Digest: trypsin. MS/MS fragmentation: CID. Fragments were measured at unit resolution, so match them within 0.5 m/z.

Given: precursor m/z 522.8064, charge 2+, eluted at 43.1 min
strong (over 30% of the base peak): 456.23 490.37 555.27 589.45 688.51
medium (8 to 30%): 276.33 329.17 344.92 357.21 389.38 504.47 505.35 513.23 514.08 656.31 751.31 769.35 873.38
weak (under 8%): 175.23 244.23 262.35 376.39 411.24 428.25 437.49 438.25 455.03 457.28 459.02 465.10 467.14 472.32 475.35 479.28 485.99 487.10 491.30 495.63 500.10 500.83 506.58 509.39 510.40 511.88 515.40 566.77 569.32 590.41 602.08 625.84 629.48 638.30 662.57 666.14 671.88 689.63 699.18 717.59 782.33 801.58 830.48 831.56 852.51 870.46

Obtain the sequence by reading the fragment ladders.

The precursor, m/z 522.8064 with charge state 2+, has neutral mass 1043.598 Da.

y series read C-terminus first; origin at water plus a proton (19.018):
y1 175.23: +156.21 = R
y2 276.33: +101.10 = T
y3 389.38: +113.05 = L/I
y4 490.37: +100.99 = T
y5 589.45: +99.08 = V
y6 688.51: +99.06 = V
y7 801.58: +113.07 = L/I
Between the last y ion and the whole peptide (MH+): 243.03 = a gap that may be D + K/Q, or E + N, or G + W, or R + S (this step gives no order)

b ladder from the N-terminus, baseline proton = 1.007:
b ion 244.23: +243.22 = a gap that may be D + K/Q, or E + N, or G + W, or R + S (this step gives no order)
b ion 357.21: +112.98 = L/I
b ion 456.23: +99.02 = V
b ion 555.27: +99.04 = V
b ion 656.31: +101.04 = T
b ion 769.35: +113.04 = L/I
b ion 870.46: +101.11 = T
Step from the last b ion to MH+ less water: 156.13 = R

Sequence with mass gaps: [243.22]LVVTLTR. Leu and Ile weigh the same, so both are written L.

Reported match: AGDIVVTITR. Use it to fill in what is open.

AGD accounts for the 243.22 gap (calc. 243.086).
The peptide's calculated mass is 1043.598 Da.

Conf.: 0.99
Fragment assignments: 175.23 (y1+); 276.33 (y2+); 389.38 (y3+); 490.37 (y4+); 589.45 (y5+); 688.51 (y6+); 344.92 (y6++); 801.58 (y7+); 244.23 (b3+); 357.21 (b4+); 456.23 (b5+); 555.27 (b6+); 656.31 (b7+); 769.35 (b8+); 870.46 (b9+); 472.32 (y4-H2O+); 438.25 (b5-H2O+); 751.31 (b8-H2O+); 852.51 (b9-H2O+); 329.17 (a4+); 514.08 (precursor-H2O++); 457.28 (b5+ M+1); 491.30 (y4+ M+1); 590.41 (y5+ M+1); 689.63 (y6+ M+1)